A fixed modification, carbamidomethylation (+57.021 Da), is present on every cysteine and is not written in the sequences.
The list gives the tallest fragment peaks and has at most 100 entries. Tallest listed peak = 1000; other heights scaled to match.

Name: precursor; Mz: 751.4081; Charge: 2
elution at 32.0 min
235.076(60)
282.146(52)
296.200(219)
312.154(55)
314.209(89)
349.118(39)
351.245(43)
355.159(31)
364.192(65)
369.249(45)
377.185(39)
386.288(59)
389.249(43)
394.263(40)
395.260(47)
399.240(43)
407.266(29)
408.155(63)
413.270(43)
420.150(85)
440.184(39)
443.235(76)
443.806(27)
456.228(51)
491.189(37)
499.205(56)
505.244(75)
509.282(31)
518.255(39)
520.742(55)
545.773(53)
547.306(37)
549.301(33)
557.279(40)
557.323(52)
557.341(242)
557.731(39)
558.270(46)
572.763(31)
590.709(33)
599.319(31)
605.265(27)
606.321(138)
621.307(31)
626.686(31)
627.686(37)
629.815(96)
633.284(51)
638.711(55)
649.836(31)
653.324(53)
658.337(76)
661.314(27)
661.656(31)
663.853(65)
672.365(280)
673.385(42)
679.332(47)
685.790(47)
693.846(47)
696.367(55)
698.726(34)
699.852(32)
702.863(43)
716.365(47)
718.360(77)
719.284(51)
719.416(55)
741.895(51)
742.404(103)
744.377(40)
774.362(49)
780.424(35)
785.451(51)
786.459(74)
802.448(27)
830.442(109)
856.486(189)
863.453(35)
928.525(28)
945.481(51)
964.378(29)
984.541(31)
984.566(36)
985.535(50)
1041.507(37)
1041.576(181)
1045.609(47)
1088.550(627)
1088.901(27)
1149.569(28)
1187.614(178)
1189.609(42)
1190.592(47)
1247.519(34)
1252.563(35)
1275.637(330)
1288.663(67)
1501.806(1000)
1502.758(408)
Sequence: LLSM[+15.9949]GGAAIDPATIR [near certain]
Modified residues: oxidation on M4; Chemical formula: C64H112N18O21S; Calculated monoisotopic mass: 1500.7970 Da; Share of listed intensity explained: 40%; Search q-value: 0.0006; From protein: Alpha2 macroglobulin domain-containing extracellular protein (CCNA_03686, A0A0H3CDR9); Observed mass: 1500.802 Da; Residues whose order the peaks leave open: G6-A7, P11-A12, T13-R15
Identified fragments: 296.20 b3-H2O, 314.21 b3, 349.12 internal SM[+15.9949]GG, 389.25 y3, 443.24 b4-H2O, 518.26 b5, 557.28 b6-H2O, 557.34 y5, 629.82 y13-NH3 2+, 672.37 y6, 742.40 prec-H2O 2+, 785.45 y7, 802.45 a9, 830.44 b9, 856.49 y8, 945.48 b10, 984.54 y10, 1041.58 y11, 1275.64 y13, 1501.81 prec

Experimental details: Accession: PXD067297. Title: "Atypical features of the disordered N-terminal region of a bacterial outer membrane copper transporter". This one is from Caulobacter vibrioides NA1000. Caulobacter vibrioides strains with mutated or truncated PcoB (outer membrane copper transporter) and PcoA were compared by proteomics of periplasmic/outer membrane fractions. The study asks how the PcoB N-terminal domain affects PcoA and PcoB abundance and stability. The sample: strain: NA1000; medium: PYE. For digestion, trypsin was used. Note that the instrument was timsTOF Pro.